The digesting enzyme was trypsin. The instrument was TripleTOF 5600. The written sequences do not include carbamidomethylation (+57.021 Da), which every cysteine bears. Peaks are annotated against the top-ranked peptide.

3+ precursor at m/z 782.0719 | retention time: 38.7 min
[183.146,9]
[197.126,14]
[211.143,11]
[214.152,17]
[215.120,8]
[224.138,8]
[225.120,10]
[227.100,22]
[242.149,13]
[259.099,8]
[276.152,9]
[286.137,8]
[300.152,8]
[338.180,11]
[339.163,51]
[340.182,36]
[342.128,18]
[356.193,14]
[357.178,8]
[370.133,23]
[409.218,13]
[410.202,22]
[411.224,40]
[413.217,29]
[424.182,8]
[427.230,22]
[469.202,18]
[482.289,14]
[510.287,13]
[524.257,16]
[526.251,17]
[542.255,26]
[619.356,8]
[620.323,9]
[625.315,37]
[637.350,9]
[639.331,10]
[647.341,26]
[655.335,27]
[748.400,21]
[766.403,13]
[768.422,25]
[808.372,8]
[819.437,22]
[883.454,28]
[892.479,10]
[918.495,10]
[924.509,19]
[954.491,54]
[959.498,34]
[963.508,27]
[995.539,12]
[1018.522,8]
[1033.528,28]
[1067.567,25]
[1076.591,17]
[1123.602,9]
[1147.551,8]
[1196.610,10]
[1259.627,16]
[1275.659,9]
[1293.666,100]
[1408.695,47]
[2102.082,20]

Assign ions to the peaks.
y2 +EK	276.152
y3 +H	413.217
y4 +E	542.255
y5 +I	655.335
y6 +I	768.422
y7 +D	883.454
y8 +A	954.491
y9 +I	1067.567
y10 +E	1196.610
y11 +P	1293.666
y11(2+)	647.341
y12 +D	1408.695
y17(2+)	959.498
b2 +QL	242.149
b3 +N	356.193
b4 +A	427.230
b7 +PLE	766.403
y4-H2O	524.257
y11-H2O	1275.659
b2-H2O	224.138
b2-NH3	225.120
b3-H2O	338.180
b3-NH3	339.163
b4-H2O	409.218
b4-NH3	410.202
b6-H2O	619.356
b7-H2O	748.400
b8-H2O	819.437
b9-H2O	918.495
b10-H2O	1033.528
b12-H2O	1259.627
a2	214.152
internal PL	211.143
internal PE	227.100
internal AVD	286.137
internal DPE	342.128
internal APLE	411.224
internal PLEAV	510.287
internal PEIAD	526.251
internal PLEAVD	625.315
internal PEIADI	639.331

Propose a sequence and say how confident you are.
QLNAPLEAVDPEIADIIEHEK [very strong, 99%]

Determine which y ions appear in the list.
y2, y3, y4, y5, y6, y7, y8, y9, y10, y11, y12 and y17.